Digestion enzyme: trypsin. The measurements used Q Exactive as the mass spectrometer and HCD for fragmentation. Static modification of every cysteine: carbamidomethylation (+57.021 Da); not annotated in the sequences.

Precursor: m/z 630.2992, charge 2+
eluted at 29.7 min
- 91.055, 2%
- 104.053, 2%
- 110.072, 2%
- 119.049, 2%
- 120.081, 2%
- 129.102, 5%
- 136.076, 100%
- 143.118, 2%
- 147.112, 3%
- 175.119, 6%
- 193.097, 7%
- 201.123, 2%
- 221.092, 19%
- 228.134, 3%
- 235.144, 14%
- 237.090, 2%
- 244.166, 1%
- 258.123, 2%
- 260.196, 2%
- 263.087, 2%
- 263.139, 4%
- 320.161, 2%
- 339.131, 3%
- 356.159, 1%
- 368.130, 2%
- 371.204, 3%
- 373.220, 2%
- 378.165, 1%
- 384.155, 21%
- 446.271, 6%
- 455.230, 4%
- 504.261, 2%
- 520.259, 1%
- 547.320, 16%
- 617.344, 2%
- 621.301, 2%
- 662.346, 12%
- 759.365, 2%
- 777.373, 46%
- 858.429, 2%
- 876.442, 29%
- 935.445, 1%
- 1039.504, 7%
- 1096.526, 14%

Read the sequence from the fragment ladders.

The precursor has m/z 630.2992 and charge 2+, which gives a neutral mass of 1258.584 Da.

Beginning at water plus a proton (19.018), read the y ions from the C-terminus:
y1 175.119: +156.101 = R
y(n) 446.271: +271.152 = an unread stretch
y(n) 547.320: +101.049 = T
y(n) 662.346: +115.026 = D
y(n) 777.373: +115.027 = D
y(n) 876.442: +99.069 = V
y(n) 1039.504: +163.062 = Y
y(n) 1096.526: +57.022 = G
Last y ion to MH+: 163.07 = Y

Take a proton (1.007) as the start and read the b series from the N-terminus:
b2 221.092: +220.085 = a gap consistent with G + Y
b3 384.155: +163.063 = Y

These singly charged ions give only part of the sequence: YGYVDDT[271.152 Da]R.

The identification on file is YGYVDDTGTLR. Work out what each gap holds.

The gap of 271.152 is GTL, calculated 271.153.
Whole peptide: calculated 1258.583 Da, measured 1258.584.

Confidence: almost certain
Peak assignments:
- immonium Y, 136.076
- y1, 175.119
- a2, 193.097
- b2, 221.092
- YV-CO internal, 235.144
- YV internal, 263.139
- GYV internal, 320.161
- a3, 356.159
- YVD internal, 378.165
- b3, 384.155
- y4, 446.271
- y9++, 520.259
- y5, 547.320
- y6, 662.346
- y7-H2O, 759.365
- y7, 777.373
- y8-H2O, 858.429
- y8, 876.442
- y9, 1039.504
- y10, 1096.526